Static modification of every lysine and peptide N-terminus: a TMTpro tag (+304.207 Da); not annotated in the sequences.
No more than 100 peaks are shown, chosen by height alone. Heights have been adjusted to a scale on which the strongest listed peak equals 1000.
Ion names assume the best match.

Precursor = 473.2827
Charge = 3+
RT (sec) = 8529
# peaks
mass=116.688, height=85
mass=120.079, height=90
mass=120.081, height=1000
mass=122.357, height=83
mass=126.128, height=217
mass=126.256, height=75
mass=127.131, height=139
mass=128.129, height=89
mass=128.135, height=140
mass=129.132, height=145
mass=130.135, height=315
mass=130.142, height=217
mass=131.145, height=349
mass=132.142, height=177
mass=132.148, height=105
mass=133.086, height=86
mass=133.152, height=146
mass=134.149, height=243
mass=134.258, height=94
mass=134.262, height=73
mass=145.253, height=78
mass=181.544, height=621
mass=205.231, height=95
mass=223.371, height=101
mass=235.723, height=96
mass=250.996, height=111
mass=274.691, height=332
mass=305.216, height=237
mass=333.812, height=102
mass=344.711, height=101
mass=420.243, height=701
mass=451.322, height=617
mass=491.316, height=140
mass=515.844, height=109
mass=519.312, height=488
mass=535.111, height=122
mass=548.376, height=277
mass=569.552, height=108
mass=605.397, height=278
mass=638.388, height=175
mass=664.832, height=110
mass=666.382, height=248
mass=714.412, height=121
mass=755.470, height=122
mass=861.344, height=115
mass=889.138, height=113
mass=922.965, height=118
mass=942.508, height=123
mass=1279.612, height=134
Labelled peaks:
120.081 → F immonium
420.243 → b1
451.322 → y1
519.312 → b2
131.145 → reporter
274.691 → y2 2+
130.135 → reporter
605.397 → y3
548.376 → y2
666.382 → b3
134.149 → reporter
305.216 → tag ion
130.142 → reporter
126.128 → reporter
132.142 → reporter
638.388 → a3
133.152 → reporter
129.132 → reporter
128.135 → reporter
491.316 → a2
127.131 → reporter
132.148 → reporter
128.129 → reporter
Putative IDs:
  DVFFGPK (99%)
Mods: only the fixed ones
Elemental formula: C56[13C]14H106N10[15N]4O16
Calculated mass: 1416.8262 Da
From protein: Scrapie-responsive protein 1 (Scrg1, O88745)
Organism: Mus musculus
Observed mass: 1416.826 Da
Residues whose order the peaks leave open: none

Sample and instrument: The sample was prepared from Mus musculus. Cortex synaptic (Triton-insoluble) fraction; urea/thiourea extraction, barocycler trypsin digestion, TMTpro 16plex labelling, high-pH reversed-phase fractionation with concatenation; nanoLC C18 on Orbitrap Eclipse with FAIMS (CV -45/-60/-75), HCD MS2. Protein cleavage by trypsin.